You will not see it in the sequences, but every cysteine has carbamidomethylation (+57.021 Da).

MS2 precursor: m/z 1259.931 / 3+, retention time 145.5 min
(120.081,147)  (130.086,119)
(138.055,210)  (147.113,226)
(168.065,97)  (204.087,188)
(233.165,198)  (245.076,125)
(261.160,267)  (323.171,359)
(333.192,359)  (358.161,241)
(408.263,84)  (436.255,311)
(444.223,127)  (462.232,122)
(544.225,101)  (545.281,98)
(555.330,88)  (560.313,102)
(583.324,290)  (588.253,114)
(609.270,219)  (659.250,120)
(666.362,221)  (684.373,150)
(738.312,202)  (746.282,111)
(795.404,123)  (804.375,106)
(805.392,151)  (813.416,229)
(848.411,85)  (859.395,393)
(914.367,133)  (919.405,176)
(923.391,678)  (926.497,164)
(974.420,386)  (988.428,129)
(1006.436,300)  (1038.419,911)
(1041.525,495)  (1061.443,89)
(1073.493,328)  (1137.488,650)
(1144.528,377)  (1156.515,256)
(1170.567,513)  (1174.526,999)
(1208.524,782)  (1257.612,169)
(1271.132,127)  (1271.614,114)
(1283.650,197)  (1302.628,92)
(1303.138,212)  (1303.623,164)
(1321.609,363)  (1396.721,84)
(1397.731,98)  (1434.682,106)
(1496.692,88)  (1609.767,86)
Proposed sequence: FILGEEDDSPAPPQLFTELDELLAVDGQEM(ox)EWK
How sure: very high, 99%
Chemical formula: C169H253N37O59S; Calculated monoisotopic mass: 3776.7655 Da; Intensity explained: 73%; Bond coverage: 19 of 32; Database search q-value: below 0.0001; Organism: Mus musculus; Residues the ladder does not order: F1-I2, L3-E5, E6-D7, P10-A11, P12-Q14, F16-E21, G27-Q28
Peak annotations: b11 = 1174.526 | y8 = 1038.419 | y10 = 1208.524 | y7 = 923.391 | y9 = 1137.488 | y7-CH4SO = 859.395 | y8-CH4SO = 974.420 | y10-CH4SO = 1144.528 | y11 = 1321.609 | y2 = 333.192 | int PPQ = 323.171 | y9-CH4SO = 1073.493 | int PPQL = 436.255 | b9 = 1006.436 | int PPQLF = 583.324 | b2 = 261.160 | b11-H2O = 1156.515 | int ELD = 358.161 | y1 = 147.113 | y4 = 609.270 | y22(2+) 13C = 1303.138 | y5 = 738.312 | a2 = 233.165 | b8 = 919.405 | y11-CH4SO = 1257.612 | int PPQLFT = 684.373 | imm(F) = 120.081 | b9-H2O = 988.428 | y3-H2O = 444.223 | int ED = 245.076 | y3 = 462.232 | y1-NH3 = 130.086 | b7 = 804.375 | y12 = 1434.682 | b5 = 560.313 | y22(2+) = 1302.628 | b14 = 1496.692 | b15 = 1609.767

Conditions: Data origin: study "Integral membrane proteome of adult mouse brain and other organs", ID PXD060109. The sample under study is from Mus musculus. The sample: genotype: wild type; material: kidney; extract: integral membrane fraction (carbonate-extracted); time: adult. For digestion, trypsin was used.